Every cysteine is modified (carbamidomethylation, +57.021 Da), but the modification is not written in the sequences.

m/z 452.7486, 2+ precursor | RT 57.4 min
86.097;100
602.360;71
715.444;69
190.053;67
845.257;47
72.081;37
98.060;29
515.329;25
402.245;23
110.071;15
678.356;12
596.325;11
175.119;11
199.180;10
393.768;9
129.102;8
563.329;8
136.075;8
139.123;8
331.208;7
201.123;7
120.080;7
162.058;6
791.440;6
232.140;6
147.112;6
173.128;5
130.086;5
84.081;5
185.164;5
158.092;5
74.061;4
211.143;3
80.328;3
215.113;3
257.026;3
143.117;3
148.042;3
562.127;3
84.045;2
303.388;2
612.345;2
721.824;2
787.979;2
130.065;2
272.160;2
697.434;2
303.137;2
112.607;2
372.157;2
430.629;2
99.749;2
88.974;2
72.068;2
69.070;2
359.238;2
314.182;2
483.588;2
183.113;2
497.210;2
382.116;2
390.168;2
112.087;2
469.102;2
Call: (ac)-M(ox)LSLAVGR
P(correct): 99%
Modifications: acetylation on the N-terminus and oxidation on M1
Calculated mass: 903.4848 Da
Error: -2.4 ppm
Intensity explained: 64%
Bond coverage: 7 of 7
Protein's organism: Schistosoma mansoni
Order taken from the database: none
Annotated peaks:
175.119 y1
232.140 y2
331.208 y3
402.245 y4
515.329 y5
602.360 y6
715.444 y7
190.053 b1
303.137 b2
390.168 b3
158.092 y1-NH3
215.113 y2-NH3
314.182 y3-NH3
697.434 y7-H2O
372.157 b3-H2O
162.058 a1
173.128 LS-CO internal
183.113 LS-H2O internal
201.123 LS internal
272.160 SLA internal
72.081 imm(V)
86.097 imm(L/I)
112.087 imm(R-NH3)
Probably co-isolated: IIDFGLAR, 2+, precursor 452.77. Ions: y3 359.238, y5 563.329, y6 678.356, y7 791.440

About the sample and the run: Sampled organism(s): Schistosoma mansoni. Sample details: material: esophageal fragment of adult worm; time: adult, 45 days after mouse infection. Protease: trypsin. For these measurements the instrument was Q Exactive HF.